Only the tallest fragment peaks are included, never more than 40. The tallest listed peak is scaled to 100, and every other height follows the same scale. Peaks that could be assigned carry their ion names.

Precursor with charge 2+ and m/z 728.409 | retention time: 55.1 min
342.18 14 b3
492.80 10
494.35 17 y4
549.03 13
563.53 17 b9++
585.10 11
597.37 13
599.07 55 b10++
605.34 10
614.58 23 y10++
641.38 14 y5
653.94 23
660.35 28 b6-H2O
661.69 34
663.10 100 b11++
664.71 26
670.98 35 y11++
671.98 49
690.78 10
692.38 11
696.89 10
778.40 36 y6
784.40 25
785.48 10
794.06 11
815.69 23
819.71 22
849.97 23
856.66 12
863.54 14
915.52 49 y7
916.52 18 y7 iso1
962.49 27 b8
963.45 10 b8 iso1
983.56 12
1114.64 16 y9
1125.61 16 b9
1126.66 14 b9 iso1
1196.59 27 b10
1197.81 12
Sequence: DLIAKHHFYAKI
Confidence in the match: 0.99
Also possible: nothing close
Mods: none | Molecular formula: C70H106N18O16 | Calculated monoisotopic mass: 1454.8034 Da | Intensity explained: 57% | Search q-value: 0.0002 | Source protein: 26S proteasome regulatory subunit rpn501 (rpn501, P0CU17) | Protein positions: 377-388 | Observed mass: 1454.803 Da

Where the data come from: Sample species: Schizosaccharomyces pombe OY26. The protein sample was treated with Asp-N for digestion. The mass spectrometer used was LTQ Orbitrap Elite, with CID as the fragmentation method. Fragment masses are of low resolution, good to about 0.5 m/z.